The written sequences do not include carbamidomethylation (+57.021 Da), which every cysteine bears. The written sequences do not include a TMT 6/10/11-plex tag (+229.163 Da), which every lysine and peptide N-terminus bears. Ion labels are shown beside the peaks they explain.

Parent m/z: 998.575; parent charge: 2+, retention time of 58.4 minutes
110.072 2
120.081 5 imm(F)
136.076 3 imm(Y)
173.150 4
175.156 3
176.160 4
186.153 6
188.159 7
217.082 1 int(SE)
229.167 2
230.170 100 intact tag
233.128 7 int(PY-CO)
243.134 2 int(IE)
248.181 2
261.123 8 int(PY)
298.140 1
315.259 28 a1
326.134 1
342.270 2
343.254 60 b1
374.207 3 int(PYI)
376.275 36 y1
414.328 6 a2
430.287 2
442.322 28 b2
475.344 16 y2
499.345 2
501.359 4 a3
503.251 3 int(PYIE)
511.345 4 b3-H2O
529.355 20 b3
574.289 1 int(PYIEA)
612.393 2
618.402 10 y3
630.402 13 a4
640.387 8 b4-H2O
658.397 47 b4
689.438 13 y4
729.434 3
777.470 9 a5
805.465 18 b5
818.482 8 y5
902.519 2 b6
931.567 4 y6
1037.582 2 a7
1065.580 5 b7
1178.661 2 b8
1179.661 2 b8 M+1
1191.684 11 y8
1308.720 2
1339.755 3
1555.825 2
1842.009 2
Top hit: LVSEFPYIEAE[Methyl]VK
P(correct): 90%
Bond coverage: 12 of 12 | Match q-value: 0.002 | From protein: Glycerol-3-phosphate dehydrogenase, mitochondrial (Gpd2, Q64521) | Residues: 526-538 | Organism: Mus musculus | Precursor neutral mass: 1995.135 Da | Order not fixed by the main ion series: none

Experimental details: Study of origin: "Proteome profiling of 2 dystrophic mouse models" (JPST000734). Species sampled: Mus musculus. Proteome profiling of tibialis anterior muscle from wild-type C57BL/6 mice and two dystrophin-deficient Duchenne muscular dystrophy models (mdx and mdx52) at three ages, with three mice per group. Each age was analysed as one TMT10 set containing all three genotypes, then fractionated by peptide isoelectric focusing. Conditions of this sample: strain: C57BL/6 background; material: tibialis anterior muscle; health: mixed: healthy and Duchenne muscular dystrophy models; multiplexed genotypes: wild type, mdx, mdx52 (3 mice each); fraction: IEF fraction 51. Digested with trypsin. Instrument and fragmentation method: Q Exactive, HCD.